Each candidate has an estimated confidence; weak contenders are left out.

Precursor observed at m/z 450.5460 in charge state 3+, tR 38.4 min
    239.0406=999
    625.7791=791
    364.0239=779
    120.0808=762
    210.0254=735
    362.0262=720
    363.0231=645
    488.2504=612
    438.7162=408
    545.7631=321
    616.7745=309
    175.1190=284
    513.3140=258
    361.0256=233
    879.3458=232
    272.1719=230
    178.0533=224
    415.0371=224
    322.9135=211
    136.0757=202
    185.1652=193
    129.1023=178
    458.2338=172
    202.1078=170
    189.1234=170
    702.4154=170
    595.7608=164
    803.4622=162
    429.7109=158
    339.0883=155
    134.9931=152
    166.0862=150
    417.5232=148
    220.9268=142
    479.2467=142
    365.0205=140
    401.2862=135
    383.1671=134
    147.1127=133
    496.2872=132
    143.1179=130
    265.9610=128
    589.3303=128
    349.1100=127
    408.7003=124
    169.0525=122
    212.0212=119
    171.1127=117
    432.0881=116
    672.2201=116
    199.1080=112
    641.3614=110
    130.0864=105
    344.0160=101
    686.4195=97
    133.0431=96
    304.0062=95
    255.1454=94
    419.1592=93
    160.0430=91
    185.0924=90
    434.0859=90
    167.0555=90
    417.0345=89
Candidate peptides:
- VC(+57.02)DVPLDQLPR, carrying a calcium ion in place of two protons (+37.947 Da) at an undetermined site (prob. 0.90)
Source protein: Bisphosphoglycerate mutase (BPGM, P07738) | Species: Homo sapiens
Marked peaks:
    239.0406=999 (?)
    625.7791=791 (y10^2)
    364.0239=779 (?)
    120.0808=762 (?)
    210.0254=735 (?)
    362.0262=720 (?)
    363.0231=645 (?)
    488.2504=612 (y8^2)
    438.7162=408 (y7^2)
    545.7631=321 (y9^2)
    616.7745=309 (y10-H2O^2)
    175.1190=284 (y1)
    513.3140=258 (y4)
    361.0256=233 (?)
    879.3458=232 (?)
    272.1719=230 (y2)
    178.0533=224 (?)
    415.0371=224 (?)
    322.9135=211 (?)
    136.0757=202 (?)
    185.1652=193 (?)
    129.1023=178 (?)
    458.2338=172 (?)
    202.1078=170 (?)
    189.1234=170 (?)
    702.4154=170 (?)
    595.7608=164 (?)
    803.4622=162 (?)
    429.7109=158 (y7-H2O^2)
    339.0883=155 (?)
    134.9931=152 (?)
    166.0862=150 (?)
    417.5232=148 (y10^3)
    220.9268=142 (?)
    479.2467=142 (y8-H2O^2)
    365.0205=140 (?)
    401.2862=135 (?)
    383.1671=134 (?)
    147.1127=133 (?)
    496.2872=132 (y4-NH3)
    143.1179=130 (?)
    265.9610=128 (?)
    589.3303=128 (?)
    349.1100=127 (?)
    408.7003=124 (?)
    169.0525=122 (?)
    212.0212=119 (?)
    171.1127=117 (?)
    432.0881=116 (?)
    672.2201=116 (?)
    199.1080=112 (?)
    641.3614=110 (?)
    130.0864=105 (?)
    344.0160=101 (?)
    686.4195=97 (?)
    133.0431=96 (Imm-C(cam))
    304.0062=95 (?)
    255.1454=94 (y2-NH3)
    419.1592=93 (?)
    160.0430=91 (?)
    185.0924=90 (?)
    434.0859=90 (?)
    167.0555=90 (?)
    417.0345=89 (?)

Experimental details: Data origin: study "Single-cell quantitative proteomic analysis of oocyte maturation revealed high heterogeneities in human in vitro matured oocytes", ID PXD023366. Sampled organism(s): Homo sapiens. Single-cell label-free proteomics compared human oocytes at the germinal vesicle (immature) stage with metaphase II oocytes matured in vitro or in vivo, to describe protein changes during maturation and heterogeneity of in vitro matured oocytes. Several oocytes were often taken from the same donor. The sample: material: oocyte (single cell); time: metaphase II; treatment: in vivo maturation. Proteolytic enzyme: trypsin. Mass spectrometer: Q Exactive HF. Fragmentation method: HCD.